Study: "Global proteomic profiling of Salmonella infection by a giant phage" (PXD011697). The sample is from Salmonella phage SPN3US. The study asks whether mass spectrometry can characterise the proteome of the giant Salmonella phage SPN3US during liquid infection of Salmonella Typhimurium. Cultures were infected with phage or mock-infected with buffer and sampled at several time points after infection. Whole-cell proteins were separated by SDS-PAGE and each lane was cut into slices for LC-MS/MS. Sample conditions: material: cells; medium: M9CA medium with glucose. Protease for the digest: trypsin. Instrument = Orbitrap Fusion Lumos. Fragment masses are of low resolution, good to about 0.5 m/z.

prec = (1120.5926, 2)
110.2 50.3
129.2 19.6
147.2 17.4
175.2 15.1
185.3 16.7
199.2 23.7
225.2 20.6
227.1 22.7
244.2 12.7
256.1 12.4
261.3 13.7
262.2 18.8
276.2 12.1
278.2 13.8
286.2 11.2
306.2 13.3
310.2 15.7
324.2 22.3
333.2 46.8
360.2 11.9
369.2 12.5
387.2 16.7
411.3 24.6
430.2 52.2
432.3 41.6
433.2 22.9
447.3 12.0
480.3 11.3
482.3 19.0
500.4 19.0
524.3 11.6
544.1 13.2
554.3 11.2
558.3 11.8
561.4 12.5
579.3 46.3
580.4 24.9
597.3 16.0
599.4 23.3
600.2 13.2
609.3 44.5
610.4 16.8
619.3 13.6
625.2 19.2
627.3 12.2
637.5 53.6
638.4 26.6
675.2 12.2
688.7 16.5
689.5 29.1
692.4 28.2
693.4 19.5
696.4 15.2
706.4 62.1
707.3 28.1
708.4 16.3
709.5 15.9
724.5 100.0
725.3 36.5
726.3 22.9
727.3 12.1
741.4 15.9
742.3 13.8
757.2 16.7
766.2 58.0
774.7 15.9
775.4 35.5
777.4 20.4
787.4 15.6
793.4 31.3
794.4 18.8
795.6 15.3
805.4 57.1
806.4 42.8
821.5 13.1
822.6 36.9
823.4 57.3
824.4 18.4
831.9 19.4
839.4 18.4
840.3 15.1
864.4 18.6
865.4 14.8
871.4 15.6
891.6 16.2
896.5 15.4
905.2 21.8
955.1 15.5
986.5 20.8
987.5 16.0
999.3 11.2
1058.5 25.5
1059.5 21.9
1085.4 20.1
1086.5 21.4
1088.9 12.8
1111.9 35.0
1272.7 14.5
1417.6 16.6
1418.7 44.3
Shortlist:
* LLTTAHSVPFDGHATLFVADK (confidence 99%)
Modified residues: none | Chemical formula: C103H158N26O30 | Precursor mass error: +3.1 ppm | Precursor neutral mass: 2239.171 Da
Fragment annotation:
b7: 724.5
b7-H2O: 706.4
b8: 823.4
b8-H2O: 805.4
b6: 637.5
imm(H): 110.2
y3: 333.2
y5: 579.3
a6: 609.3
y4: 432.3
b7 isotope: 725.3
precursor-H2O^2+: 1111.9
y7: 793.4
y6: 692.4
b7-H2O isotope: 707.3
b6 isotope: 638.4
y10: 1058.5
b4-H2O: 411.3
a2: 199.2
b2: 227.1
y10 isotope: 1059.5
y1-H2O: 129.2
b5: 500.4
b5-H2O: 482.3
y7 isotope: 794.4
y2: 262.2
y8: 864.4
b8 isotope: 824.4
y1: 147.2
y13: 1417.6
b3-H2O: 310.2
a7: 696.4
b6-H2O: 619.3